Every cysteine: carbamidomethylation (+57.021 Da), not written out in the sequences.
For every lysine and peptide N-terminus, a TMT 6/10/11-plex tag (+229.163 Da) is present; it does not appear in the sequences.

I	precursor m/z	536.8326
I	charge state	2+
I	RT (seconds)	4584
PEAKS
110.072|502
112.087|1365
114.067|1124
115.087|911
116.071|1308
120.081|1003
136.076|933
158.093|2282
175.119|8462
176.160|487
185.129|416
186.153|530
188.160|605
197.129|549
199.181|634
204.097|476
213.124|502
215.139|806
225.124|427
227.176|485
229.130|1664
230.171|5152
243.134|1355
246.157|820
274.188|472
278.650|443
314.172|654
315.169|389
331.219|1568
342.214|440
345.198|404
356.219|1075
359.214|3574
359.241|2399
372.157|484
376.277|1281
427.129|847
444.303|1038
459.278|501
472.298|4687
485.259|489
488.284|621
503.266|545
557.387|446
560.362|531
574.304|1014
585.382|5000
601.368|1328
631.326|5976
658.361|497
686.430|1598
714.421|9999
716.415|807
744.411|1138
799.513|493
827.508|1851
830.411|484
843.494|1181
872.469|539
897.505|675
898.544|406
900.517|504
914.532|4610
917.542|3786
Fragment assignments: 112.09 (immonium R-NH3), 158.09 (y1-NH3), 175.12 (y1), 185.13 (internal-IA), 199.18 (internal-II-CO), 215.14 (internal-IE-CO), 225.12 (internal-IE-H2O), 227.18 (internal-II), 229.13 (y2-NH3), 230.17 (cleaved tag), 243.13 (internal-IE), 246.16 (y2), 314.17 (internal-EIA), 331.22 (a1), 342.21 (y3-NH3), 356.22 (internal-IIE), 359.21 (b1), 359.24 (y3), 444.30 (a2), 472.30 (b2), 488.28 (y4), 557.39 (a3), 585.38 (b3), 601.37 (y5), 686.43 (a4), 714.42 (b4), 799.51 (a5), 827.51 (b5), 898.54 (b6)
Candidate sequences:
* EIIEIAR, 0.99
PTMs: only the fixed ones | Theoretical neutral mass: 1071.6491 Da | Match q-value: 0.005 | Species: Saccharomyces cerevisiae | Order not fixed by the main ion series: none

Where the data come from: This one is from Saccharomyces cerevisiae. Conditions of this sample: strain: BY4743 (diploid); material: isolated nuclei. The protein sample was treated with trypsin for digestion. Spectrometer: Q Exactive.